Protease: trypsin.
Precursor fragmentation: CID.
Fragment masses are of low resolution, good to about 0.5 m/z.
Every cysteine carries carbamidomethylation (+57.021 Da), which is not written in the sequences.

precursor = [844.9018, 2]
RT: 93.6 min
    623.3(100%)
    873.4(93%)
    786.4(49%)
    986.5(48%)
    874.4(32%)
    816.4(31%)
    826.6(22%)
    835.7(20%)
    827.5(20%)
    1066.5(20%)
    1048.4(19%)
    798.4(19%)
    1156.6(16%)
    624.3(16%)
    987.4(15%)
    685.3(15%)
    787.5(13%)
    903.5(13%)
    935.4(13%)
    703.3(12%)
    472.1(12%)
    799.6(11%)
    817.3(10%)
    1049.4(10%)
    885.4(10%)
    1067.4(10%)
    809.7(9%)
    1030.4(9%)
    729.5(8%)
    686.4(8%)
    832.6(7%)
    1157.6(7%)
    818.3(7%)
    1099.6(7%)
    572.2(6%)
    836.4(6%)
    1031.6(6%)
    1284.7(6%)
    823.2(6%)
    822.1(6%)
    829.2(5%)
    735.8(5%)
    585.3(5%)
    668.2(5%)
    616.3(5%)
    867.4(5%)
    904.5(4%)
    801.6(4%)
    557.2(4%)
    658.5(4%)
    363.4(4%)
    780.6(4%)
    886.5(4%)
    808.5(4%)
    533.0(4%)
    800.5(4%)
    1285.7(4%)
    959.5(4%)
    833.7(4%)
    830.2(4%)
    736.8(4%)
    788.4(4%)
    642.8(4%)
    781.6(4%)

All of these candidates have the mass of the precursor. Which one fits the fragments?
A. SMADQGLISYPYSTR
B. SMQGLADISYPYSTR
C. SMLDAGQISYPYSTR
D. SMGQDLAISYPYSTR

SMADQGLISYPYSTR, labeled A. Tally of matched b and y ions: 16 for A, 12 for B, 11 for C and 12 for D.

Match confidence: almost certain
Explained peaks: 363.4 y3, 572.2 b6-H2O, 623.3 y5, 624.3 y5 13C, 685.3 b7-H2O, 703.3 b7, 735.8 y13²⁺, 786.4 y6, 787.5 y6 13C, 798.4 b8-H2O, 799.6 b8-H2O 13C, 801.6 y14²⁺, 816.4 b8, 817.3 b8 13C, 873.4 y7, 874.4 y7 13C, 885.4 b9-H2O, 903.5 b9, 904.5 b9 13C, 986.5 y8, 987.4 y8 13C, 1048.4 b10-H2O, 1049.4 b10-H2O 13C, 1066.5 b10, 1067.4 b10 13C, 1099.6 y9, 1156.6 y10, 1157.6 y10 13C, 1284.7 y11, 1285.7 y11 13C